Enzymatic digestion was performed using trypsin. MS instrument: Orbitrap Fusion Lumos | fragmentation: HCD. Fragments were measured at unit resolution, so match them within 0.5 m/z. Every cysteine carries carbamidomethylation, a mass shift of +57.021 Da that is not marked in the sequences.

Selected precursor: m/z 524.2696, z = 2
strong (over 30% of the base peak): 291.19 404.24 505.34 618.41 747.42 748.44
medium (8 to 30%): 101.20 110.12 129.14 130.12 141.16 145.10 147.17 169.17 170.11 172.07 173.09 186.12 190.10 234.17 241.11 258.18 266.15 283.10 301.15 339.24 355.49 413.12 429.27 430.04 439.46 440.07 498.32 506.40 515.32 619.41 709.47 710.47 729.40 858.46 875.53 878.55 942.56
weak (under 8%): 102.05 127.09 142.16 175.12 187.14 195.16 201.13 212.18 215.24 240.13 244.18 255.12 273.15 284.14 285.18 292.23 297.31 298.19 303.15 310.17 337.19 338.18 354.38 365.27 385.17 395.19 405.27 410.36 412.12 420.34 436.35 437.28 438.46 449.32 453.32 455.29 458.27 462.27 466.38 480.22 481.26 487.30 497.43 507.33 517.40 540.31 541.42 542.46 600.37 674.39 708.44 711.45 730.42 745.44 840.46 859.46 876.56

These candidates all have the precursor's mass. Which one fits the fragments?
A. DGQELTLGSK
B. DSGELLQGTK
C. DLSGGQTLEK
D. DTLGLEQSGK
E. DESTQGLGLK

A = DGQELTLGSK.

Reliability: secure, 99%
Assigned peaks: y1-H2O at 129.14, a2 at 145.10, y1 at 147.17, b2 at 173.09, y2 at 234.17, b3-H2O at 283.10, y3 at 291.19, b3 at 301.15, y4 at 404.24, y4 isotope at 405.27, b4-H2O at 412.12, b4-NH3 at 413.12, y5-H2O at 487.30, y5 at 505.34, y5 isotope at 506.40, y6-H2O at 600.37, y6 at 618.41, y6 isotope at 619.41, y7-H2O or a7 at 729.40, y7 at 747.42, y7 isotope at 748.44, y8-NH3 at 858.46, y8-NH3 isotope at 859.46, y8 at 875.53, y8 isotope at 876.56